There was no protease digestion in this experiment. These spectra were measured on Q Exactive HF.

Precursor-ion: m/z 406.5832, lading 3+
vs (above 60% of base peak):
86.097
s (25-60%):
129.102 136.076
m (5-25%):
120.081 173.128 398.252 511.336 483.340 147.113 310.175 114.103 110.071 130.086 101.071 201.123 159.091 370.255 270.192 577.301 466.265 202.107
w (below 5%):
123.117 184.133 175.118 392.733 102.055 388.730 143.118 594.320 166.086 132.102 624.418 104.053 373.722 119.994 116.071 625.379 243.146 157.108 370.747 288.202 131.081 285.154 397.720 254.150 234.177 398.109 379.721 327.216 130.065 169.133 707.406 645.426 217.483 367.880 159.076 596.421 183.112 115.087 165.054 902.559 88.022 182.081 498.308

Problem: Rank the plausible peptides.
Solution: {"RVAAILQGVYK": "99%"}

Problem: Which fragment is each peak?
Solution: y1 (147.113), y2 (310.175), y4 (466.265), y5 (594.320), y6 (707.406), b3 (327.216), b4 (398.252), b5 (511.336), b6 (624.418), y1-18 (129.102), y1-17 (130.086), y5-17 (577.301), b2-17^2 (120.081), a4 (370.255), a5 (483.340), a6 (596.421), int. QGV (285.154), imm. L/I (86.097), imm. Q (101.071), imm. Y (136.076)